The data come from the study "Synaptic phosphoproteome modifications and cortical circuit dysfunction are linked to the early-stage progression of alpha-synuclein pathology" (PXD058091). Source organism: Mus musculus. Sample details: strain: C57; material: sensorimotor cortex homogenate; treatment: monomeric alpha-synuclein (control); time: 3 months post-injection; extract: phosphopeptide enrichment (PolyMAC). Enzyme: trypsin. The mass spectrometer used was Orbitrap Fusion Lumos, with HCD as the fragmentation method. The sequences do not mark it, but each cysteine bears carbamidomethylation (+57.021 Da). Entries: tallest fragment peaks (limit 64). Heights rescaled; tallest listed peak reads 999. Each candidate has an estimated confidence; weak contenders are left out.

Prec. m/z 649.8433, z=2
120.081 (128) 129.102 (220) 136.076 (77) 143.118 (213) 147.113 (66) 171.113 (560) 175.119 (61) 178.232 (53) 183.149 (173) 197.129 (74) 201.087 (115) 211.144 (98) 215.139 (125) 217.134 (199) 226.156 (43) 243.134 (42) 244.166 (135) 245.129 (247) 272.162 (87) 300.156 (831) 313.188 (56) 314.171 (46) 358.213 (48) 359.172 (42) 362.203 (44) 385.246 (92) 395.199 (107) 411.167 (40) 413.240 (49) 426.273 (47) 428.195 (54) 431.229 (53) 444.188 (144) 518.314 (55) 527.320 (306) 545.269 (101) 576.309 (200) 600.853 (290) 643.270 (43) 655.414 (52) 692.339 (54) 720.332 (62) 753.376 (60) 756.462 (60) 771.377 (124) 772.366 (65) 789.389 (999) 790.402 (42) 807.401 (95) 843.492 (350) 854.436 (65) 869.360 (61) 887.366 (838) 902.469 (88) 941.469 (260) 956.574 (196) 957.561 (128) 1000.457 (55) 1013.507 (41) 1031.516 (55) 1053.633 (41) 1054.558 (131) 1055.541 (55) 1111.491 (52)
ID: FPISTTKIS[Phospho]PK (near certain, 98%)
Chemical formula: C57H96N13O19P
Calculated mass: 1297.6683 Da
Share of listed intensity explained: 34%
Backbone bonds with an ion: 7 of 10
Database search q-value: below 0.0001
Source protein: Protein phosphatase 1 regulatory subunit 12A (Ppp1r12a, Q9DBR7)
Location: 414-424
Neutral mass: 1297.672 Da
Order not shown by the fragments: T5-I8
Ions assigned: 843.49 = y8-H3PO4, 527.32 = y10-H3PO4 2+, 600.85 = parent-H3PO4 2+, 941.47 = y8, 245.13 = b2, 129.10 = y1-H2O, 576.31 = y10 2+, 217.13 = a2, 956.57 = y9-H3PO4, 244.17 = y2, 1054.56 = y9, 120.08 = immonium F, 147.11 = y1, 854.44 = y7, 756.46 = y7-H3PO4, 313.19 = y3-H3PO4, 655.41 = y6-H3PO4, 358.21 = b3, 426.27 = y4-H3PO4, 226.16 = y2-H2O, 1053.63 = y10-H3PO4, 411.17 = y3